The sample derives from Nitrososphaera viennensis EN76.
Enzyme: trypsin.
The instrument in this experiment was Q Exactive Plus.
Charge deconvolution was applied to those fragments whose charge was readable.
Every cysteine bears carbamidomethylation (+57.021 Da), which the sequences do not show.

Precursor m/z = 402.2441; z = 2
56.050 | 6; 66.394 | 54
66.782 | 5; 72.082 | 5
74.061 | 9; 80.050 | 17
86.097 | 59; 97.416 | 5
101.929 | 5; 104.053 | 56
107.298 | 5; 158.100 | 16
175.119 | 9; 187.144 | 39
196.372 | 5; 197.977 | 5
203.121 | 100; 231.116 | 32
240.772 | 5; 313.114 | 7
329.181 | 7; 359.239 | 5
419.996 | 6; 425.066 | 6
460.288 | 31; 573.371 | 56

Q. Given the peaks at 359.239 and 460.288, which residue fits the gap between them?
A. Peak-to-peak difference 101.049; matches threonine (T), residue mass 101.048.

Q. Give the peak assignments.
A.
203.121 → a2
86.097 → imm(L/I)
104.053 → imm(M)
573.371 → y5
231.116 → b2
460.288 → y4
175.119 → y1
74.061 → imm(T)
72.082 → imm(V)
359.239 → y3

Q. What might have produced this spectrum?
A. MVITALR (prob. 99%)

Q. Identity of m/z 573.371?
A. Assignment for m/z 573.371: y5, i.e. the last 5 residues (ITALR), charge 1+.